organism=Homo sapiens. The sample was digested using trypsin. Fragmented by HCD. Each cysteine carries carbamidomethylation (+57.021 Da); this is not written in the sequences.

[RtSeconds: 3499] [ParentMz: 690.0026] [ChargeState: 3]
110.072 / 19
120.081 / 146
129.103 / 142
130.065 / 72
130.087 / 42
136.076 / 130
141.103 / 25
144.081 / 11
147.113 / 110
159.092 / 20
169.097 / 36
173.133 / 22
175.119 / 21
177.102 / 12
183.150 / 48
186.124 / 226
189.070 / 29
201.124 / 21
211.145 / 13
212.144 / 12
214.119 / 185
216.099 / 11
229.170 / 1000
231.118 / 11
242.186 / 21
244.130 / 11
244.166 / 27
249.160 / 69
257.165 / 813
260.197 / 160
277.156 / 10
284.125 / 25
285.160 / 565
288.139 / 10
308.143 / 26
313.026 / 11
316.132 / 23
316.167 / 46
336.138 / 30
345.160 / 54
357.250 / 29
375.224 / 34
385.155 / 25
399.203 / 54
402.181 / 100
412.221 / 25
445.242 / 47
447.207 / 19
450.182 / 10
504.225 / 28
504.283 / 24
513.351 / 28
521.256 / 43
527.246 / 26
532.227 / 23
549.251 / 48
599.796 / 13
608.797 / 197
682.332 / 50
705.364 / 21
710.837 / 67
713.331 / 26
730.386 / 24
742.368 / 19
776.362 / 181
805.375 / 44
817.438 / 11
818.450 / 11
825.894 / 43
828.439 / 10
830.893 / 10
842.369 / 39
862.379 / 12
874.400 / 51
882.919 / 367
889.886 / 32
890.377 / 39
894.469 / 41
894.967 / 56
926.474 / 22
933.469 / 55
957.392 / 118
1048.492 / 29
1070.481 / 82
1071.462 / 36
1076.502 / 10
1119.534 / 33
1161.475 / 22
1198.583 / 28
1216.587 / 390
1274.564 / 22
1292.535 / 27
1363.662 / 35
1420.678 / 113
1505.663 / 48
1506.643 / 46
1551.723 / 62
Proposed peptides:
1) [Carbamyl]-IFNVMGFPADKDWEDIK 99%
PTMs: carbamylation on the N-terminus
Chemical formula: C95H138N22O28S
Precursor mass error: +4.3 ppm
Bond coverage: 13 of 16
Protein's organism: Homo sapiens
Measured neutral mass: 2066.986 Da
Peak identities: y10 (1216.59), y15^2 (882.92), y10^2 (608.80), y13^2 (776.36), y2 (260.20), Imm-F (120.08), a1 (129.10), y12 (1420.68), y1 (147.11), int. NVMG (402.18), y12^2 (710.84), y13 (1551.72), y7 (933.47), int. NVM (345.16), y15-17^2 (874.40), y11^2 (682.33), int. FPA (316.17), y6 (805.38), y14^2 (825.89), y1-17 (130.09), y11 (1363.66), y3 (375.22), y9 (1119.53), int. MGF (336.14), y8 (1048.49), y10-18 (1198.58), int. PADKDW (713.33), int. PADKD (527.25), int. PAD (284.13), int. PADK (412.22), y2-18 (242.19), Imm-W (159.09), y10-18^2 (599.80), int. VMG (288.14)